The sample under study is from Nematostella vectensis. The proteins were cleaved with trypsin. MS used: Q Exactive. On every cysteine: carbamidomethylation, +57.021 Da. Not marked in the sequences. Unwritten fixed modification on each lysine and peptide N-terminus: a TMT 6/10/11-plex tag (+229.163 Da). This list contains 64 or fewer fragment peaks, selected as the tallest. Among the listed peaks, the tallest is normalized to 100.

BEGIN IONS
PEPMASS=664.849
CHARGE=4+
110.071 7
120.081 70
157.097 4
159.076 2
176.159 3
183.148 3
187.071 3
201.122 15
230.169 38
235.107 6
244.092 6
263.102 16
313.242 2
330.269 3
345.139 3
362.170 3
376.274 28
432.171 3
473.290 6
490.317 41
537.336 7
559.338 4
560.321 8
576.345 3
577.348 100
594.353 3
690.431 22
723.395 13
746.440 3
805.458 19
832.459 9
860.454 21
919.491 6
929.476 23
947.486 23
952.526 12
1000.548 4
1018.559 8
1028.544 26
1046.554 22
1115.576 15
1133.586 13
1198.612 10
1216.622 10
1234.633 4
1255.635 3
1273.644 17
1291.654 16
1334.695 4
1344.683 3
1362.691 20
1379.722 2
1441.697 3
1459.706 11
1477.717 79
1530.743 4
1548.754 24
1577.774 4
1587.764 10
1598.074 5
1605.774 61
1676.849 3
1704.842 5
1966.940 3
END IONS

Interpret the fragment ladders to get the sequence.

From precursor m/z 664.849 and charge 4+, the neutral mass comes to 2655.367 Da.

y series, C-terminal end first, starting from the mass of water plus a proton (19.018):
y1 376.274: +357.256 = K(+229.16)
y2 490.317: +114.043 = N
y3 577.348: +87.031 = S
y4 690.431: +113.083 = L/I
y5 805.458: +115.027 = D
y6 952.526: +147.068 = F
Spacing between the final y ion and MH+: 1703.85 = a stretch of undetermined residues

b ladder, starting at 1.007 for a proton, read from the N-terminus:
b? 537.336: +536.329 = a stretch of undetermined residues
b? 594.353: +57.017 = G
b? 723.395: +129.042 = E
b? 860.454: +137.059 = H
b? 947.486: +87.032 = S
b? 1046.554: +99.068 = V
b? 1133.586: +87.032 = S
b? 1234.633: +101.047 = T
b? 1291.654: +57.021 = G
b? 1362.691: +71.037 = A
b? 1477.717: +115.026 = D
b? 1548.754: +71.037 = A
b? 1605.774: +57.020 = G
b? 1704.842: +99.068 = V
b? 1966.940: +262.098 = a gap, perhaps D + F, or M + M

These steps get as far as (536.329 Da)GEHSVSTGADAGVFDLSNK, leaving the gaps open. L = Leu or Ile.

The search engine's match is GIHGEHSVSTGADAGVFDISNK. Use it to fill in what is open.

(tmt)-GIH accounts for the 536.329 gap (calc. 536.327).
Peptide mass: 2655.366 Da (calculated).

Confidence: firm, 99%
Labelled peaks: 110.071 = H immonium, 120.081 = F immonium, 157.097 = internal GV, 159.076 = internal TG, 187.071 = internal GE, 201.122 = internal IS, 230.169 = cleaved tag, 235.107 = internal FD-CO, 244.092 = internal GAD, 263.102 = internal FD, 345.139 = internal TGAD, 362.170 = internal VFD, 376.274 = y1, 473.290 = y2-NH3, 490.317 = y2, 537.336 = b3, 559.338 = y3-H2O, 560.321 = y3-NH3, 576.345 = b4-H2O, 577.348 = y3, 594.353 = b4, 690.431 = y4, 723.395 = b5, 805.458 = y5, 832.459 = a6, 860.454 = b6, 919.491 = a7, 929.476 = b7-H2O, 947.486 = b7, 952.526 = y6, 1018.559 = a8, 1028.544 = b8-H2O, 1046.554 = b8, 1115.576 = b9-H2O, 1133.586 = b9, 1216.622 = b10-H2O, 1234.633 = b10, 1273.644 = b11-H2O, 1291.654 = b11, 1334.695 = a12, 1344.683 = b12-H2O, 1362.691 = b12, 1459.706 = b13-H2O, 1477.717 = b13, 1530.743 = b14-H2O, 1548.754 = b14, 1577.774 = a15, 1587.764 = b15-H2O, 1605.774 = b15, 1676.849 = a16, 1704.842 = b16, 1966.940 = b18